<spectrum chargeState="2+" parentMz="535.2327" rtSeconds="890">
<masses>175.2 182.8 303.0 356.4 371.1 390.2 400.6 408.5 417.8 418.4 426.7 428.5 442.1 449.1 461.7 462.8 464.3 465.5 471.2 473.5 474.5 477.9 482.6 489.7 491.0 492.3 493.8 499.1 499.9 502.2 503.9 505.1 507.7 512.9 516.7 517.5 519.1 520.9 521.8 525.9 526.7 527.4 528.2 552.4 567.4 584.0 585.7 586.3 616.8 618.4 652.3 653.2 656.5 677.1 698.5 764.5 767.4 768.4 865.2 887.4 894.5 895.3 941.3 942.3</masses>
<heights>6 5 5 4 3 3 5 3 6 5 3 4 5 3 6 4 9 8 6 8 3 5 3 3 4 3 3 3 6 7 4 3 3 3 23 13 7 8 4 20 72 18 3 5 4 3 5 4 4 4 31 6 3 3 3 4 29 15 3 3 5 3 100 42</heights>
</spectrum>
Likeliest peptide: KC(pam)DGMASMR
ID confidence: 0.99
Modified residues: propionamide on C2
Calculated mass: 1068.4515 Da
Mass error: -0.6 ppm
Backbone bonds with an ion: 6 of 8
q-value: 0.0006
Organism: Desulfovibrio falkowii
Measured neutral mass: 1068.451 Da
Order not fixed by the main ion series: G4-M5, A6-S7
Annotation:
175.2,y1
303.0,b2
390.2,a3
464.3,y4
526.7,p-H2O^2
652.3,y6
653.2,y6 iso1
764.5,b7
767.4,y7
768.4,y7 iso1
941.3,y8
942.3,y8 iso1

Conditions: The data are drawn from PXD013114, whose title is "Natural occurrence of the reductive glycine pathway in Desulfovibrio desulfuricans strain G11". The sample originates from Desulfovibrio falkowii. Tests whether Desulfovibrio desulfuricans strain G11 fixes CO2 through the reductive glycine pathway. Label-free proteomes of cells grown autotrophically (H2/CO2/sulphate) were compared with cells grown heterotrophically with added acetate (acetate/H2/CO2/sulphate), in biological replicates; only two heterotrophic runs are in this set. Conditions of this sample: strain: G11 (DSM 7057); material: cells; medium: heterotrophic (acetate/H2/CO2/sulphate); time: late exponential phase. Proteins were digested with trypsin. MS2 spectra: CID, acquired on LTQ Orbitrap. Fragments were measured at unit resolution, so match them within 0.5 m/z.